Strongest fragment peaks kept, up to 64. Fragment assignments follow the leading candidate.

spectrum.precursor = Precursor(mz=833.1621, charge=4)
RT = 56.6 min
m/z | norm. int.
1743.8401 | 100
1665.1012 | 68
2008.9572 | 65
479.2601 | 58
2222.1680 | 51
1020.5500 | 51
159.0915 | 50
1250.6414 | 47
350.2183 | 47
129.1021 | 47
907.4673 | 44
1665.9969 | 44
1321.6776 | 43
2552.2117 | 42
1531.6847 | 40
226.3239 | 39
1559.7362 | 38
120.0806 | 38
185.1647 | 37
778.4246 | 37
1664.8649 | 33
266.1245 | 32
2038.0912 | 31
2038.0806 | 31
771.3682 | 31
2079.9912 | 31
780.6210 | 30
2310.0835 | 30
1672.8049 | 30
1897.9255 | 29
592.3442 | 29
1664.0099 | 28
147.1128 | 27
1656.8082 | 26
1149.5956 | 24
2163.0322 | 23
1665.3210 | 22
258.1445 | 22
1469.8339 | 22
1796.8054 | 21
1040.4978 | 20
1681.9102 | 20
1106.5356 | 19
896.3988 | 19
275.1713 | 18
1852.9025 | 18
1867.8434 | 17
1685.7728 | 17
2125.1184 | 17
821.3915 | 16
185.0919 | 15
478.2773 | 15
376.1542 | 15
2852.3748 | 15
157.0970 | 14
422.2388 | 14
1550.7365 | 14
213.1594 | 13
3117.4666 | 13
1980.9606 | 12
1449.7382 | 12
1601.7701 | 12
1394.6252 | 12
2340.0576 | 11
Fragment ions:
m/z 1743.84: b(15)
m/z 2008.96: b(17)
m/z 479.26: y(4)
m/z 1020.55: y(8)
m/z 159.09: imm W
m/z 1250.64: y(10)
m/z 350.22: b(3)
m/z 129.10: y(1)-H2O
m/z 907.47: y(7)
m/z 1321.68: y(11)
m/z 2552.21: b(22)
m/z 120.08: imm F
m/z 185.16: a(2)
m/z 778.42: y(6)
m/z 266.12: HQ internal
m/z 2079.99: b(18)
m/z 2310.08: b(20)
m/z 1672.80: b(14)
m/z 592.34: y(5)
m/z 147.11: y(1)
m/z 1149.60: y(9)
m/z 2163.03: b(19)-H2O
m/z 1665.32: p²⁺
m/z 258.14: y(2)-NH3
m/z 1040.50: b(18)²⁺
m/z 275.17: y(2)
m/z 478.28: b(4)
m/z 2852.37: y(24)
m/z 422.24: y(3)
m/z 1550.74: y(26)-NH3²⁺
m/z 213.16: b(2)
m/z 3117.47: y(26)
m/z 1980.96: a(17)
m/z 1449.74: y(12)
m/z 1601.77: b(13)
First choice: IVHQHLEQREDESAAHQATEIEWLGFQK [99%]
Elemental formula: C146H221N43O47 | Theoretical neutral mass: 3328.6225 Da | Matched intensity: 59% | Taxon: Rattus norvegicus | Neutral mass: 3328.619 Da | Order not shown by the fragments: I1-V2, H5-S13

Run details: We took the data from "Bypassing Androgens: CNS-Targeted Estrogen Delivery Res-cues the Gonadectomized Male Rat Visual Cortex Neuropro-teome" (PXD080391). The biological source of the sample is Rattus norvegicus. Conditions of this sample: strain: Brown Norway; material: visual cortex; treatment: orchiectomy. Enzyme: trypsin. Spectra from Orbitrap Exploris 480.